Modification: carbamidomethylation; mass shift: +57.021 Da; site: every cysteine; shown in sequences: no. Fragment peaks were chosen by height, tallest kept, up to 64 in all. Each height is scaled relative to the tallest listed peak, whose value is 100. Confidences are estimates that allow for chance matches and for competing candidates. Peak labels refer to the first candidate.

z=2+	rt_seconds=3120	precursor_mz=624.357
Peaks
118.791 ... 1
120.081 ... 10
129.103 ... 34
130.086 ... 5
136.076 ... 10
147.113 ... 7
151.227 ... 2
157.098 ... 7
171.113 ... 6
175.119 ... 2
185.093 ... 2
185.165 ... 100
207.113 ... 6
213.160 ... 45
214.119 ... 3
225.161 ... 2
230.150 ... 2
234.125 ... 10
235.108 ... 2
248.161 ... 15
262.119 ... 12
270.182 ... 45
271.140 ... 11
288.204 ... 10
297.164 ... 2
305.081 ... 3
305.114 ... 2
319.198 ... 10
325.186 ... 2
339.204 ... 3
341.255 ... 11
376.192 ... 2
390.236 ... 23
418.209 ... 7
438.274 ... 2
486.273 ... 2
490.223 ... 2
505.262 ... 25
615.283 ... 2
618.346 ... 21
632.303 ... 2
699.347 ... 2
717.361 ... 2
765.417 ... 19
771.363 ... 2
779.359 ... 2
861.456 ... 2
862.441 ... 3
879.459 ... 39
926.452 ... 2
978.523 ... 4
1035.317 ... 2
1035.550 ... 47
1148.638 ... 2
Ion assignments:
147.113  y1
248.161  y2
319.198  y3
390.236  y4
505.262  y5
618.346  y6
765.417  y7
879.459  y8
978.523  y9
1035.550  y10
1148.638  y11
213.160  b2
270.182  b3
129.103  y1-18
130.086  y1-17
230.150  y2-18
185.165  a2
157.098  internal GV
171.113  internal LG
214.119  internal VN
234.125  internal NF-28
262.119  internal NF
271.140  internal GVN
418.209  internal GVNF
120.081  F immonium
Candidate peptides:
#1 VLGVNFIDAATK: confident, 99%
Theoretical neutral mass: 1246.6921 Da
Organism: Sordaria macrospora
Measured neutral mass: 1246.699 Da
Order not fixed by the main ion series: none

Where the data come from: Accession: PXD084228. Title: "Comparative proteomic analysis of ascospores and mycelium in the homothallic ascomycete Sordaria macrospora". Sample from Sordaria macrospora. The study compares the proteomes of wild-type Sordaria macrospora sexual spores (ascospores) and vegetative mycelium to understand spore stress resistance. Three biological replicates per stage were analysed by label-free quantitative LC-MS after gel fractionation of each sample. Peptides were generated by digestion with trypsin. Fragmentation was carried out by HCD, with Q Exactive HF as the instrument.